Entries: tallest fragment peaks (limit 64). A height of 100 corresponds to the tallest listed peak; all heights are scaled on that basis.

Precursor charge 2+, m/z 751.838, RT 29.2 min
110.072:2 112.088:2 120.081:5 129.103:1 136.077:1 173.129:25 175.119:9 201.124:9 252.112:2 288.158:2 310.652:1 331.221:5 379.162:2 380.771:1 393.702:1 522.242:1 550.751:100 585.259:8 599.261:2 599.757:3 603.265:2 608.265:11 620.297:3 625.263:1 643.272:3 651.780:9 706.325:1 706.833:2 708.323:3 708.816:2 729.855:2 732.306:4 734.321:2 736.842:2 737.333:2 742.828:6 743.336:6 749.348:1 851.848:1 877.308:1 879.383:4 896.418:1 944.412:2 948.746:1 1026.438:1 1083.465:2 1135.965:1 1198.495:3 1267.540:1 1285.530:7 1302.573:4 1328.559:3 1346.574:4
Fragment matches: 112.09 -> R-NH3 immonium; 120.08 -> F immonium; 173.13 -> a2; 175.12 -> y1; 201.12 -> b2; 288.16 -> b3; 331.22 -> y2; 522.24 -> y7(2+); 550.75 -> y8(2+); 599.26 -> y9-H2O(2+); 599.76 -> y9-NH3(2+); 603.27 -> y4-NH3; 608.27 -> y9(2+); 620.30 -> y4; 643.27 -> y10-NH3(2+); 651.78 -> y10(2+); 708.32 -> y11(2+); 732.31 -> y5-NH3; 742.83 -> p-H2O(2+); 743.34 -> p-NH3(2+); 879.38 -> y6-NH3; 896.42 -> y6; 1026.44 -> y7-NH3; 1083.47 -> y8-NH3; 1198.50 -> y9-NH3; 1285.53 -> y10-NH3; 1328.56 -> b11
Potential peptides:
1. SISN(deam)GFFEC(cam)ERR: high, 99%
Modifications: deamidation on N4 and carbamidomethylation on C9 | Chemical formula: C63H95N19O22S | Monoisotopic mass: 1501.6620 Da | Protein: Thyroglobulin (TG, P01266) | Location: 1988-1999 | Taxon: Homo sapiens | Neutral mass: 1501.661 Da

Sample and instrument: In terms of species, the sample is from Homo sapiens. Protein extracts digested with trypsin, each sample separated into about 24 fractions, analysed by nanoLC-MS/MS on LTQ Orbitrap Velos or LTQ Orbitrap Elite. The protease here was trypsin. Precursors were fragmented using HCD.